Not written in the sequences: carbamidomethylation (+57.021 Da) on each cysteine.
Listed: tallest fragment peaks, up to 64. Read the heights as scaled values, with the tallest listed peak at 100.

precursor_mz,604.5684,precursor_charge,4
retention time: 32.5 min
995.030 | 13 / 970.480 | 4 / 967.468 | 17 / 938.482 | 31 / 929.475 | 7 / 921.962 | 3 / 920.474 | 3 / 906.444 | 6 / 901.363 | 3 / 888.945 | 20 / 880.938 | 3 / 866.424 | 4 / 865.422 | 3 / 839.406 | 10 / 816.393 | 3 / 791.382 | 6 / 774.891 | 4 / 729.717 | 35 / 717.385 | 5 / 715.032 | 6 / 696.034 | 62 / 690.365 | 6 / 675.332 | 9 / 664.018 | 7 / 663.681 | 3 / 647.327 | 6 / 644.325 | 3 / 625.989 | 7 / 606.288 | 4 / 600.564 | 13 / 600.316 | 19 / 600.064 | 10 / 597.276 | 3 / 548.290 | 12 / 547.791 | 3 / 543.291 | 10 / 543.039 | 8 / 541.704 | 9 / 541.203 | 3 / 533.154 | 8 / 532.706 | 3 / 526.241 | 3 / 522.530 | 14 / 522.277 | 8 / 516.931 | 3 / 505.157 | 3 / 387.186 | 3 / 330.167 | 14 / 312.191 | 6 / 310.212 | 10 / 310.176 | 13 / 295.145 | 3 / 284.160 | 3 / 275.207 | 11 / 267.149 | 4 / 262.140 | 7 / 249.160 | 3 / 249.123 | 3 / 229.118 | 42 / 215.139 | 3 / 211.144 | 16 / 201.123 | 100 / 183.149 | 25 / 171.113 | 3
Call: DLTPIVVEDKEEKKEEEEKK
ID confidence: confident, 99%
Elemental formula: C104H175N25O40 | Calculated monoisotopic mass: 2414.2428 Da | Share of listed intensity explained: 73% | Protein match: Chromodomain-helicase-DNA-binding protein 4 (CHD4, Q14839) | Residues: 1651-1670 | Species: Homo sapiens
Peaks accounted for: 275.21 (y2), 267.15 (y4++), 791.38 (y6), 717.39 (y11++), 774.89 (y12++), 516.93 (y12+++), 839.41 (y13++), 888.95 (y14++), 938.48 (y15++), 625.99 (y15+++), 995.03 (y16++), 663.68 (y16+++), 696.03 (y17+++), 522.28 (y17++++), 729.72 (y18+++), 229.12 (b2), 330.17 (b3), 644.33 (y5-H2O), 387.19 (y6-H2O++), 929.48 (y15-H2O++), 201.12 (a2), 600.06 (prec-H2O++++), 600.32 (prec-NH3++++), 183.15 (PI-CO internal), 211.14 (PI internal), 215.14 (LT internal), 310.21 (PIV internal), 312.19 (LTP internal), 522.53 (y17++++ isotope), 600.56 (prec-NH3++++ isotope)

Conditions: Biological source: Homo sapiens. Recorded for this sample: material: peripheral blood mononuclear cell nuclear extract; treatment: none (nuclear proteome); extract: nuclear extract, FASP digest; method: label-free, SAX fractionation; fraction: SAX pH 4. Precursor fragmentation: HCD.